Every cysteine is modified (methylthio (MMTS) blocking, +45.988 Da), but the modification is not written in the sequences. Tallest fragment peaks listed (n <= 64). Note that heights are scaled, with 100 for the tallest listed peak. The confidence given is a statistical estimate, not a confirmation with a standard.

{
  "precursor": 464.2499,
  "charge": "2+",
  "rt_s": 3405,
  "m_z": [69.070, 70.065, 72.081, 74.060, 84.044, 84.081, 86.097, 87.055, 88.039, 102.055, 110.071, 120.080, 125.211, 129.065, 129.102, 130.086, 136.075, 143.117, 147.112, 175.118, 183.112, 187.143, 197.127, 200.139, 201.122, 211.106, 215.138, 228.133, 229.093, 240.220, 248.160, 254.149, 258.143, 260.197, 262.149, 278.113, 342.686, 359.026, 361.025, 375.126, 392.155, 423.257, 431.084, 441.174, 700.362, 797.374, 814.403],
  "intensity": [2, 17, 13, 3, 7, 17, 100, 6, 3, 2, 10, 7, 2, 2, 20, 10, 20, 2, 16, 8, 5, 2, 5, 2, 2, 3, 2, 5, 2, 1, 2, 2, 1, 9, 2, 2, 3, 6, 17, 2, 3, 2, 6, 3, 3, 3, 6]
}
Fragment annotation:
147.112: y1 +K
260.197: y2 +I
423.257: y3 +Y
700.362: y5 +NY
814.403: y6 +N
228.133: b2 +LN
129.102: y1-H2O
130.086: y1-NH3
797.374: y6-NH3
211.106: b2-NH3
200.139: a2
229.093: int NN
278.113: int NY
392.155: int NNY
441.174: int NYY
84.081: imm K-NH3
86.097: imm L/I
87.055: imm N
136.075: imm Y
Possible identities: {"LNNYYIK": "confident"}
PTMs: none | Chemical formula: C44H66N10O12 | Error: -1.0 ppm | Matched intensity: 63% | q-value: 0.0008

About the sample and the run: The sample was taken from Saccharomyces cerevisiae. Conditions of this sample: material: whole cell lysate, affinity pulldown eluate; medium: YPD; time: mid-exponential phase. The peptides result from digestion with trypsin. Acquisition instrument: Q Exactive.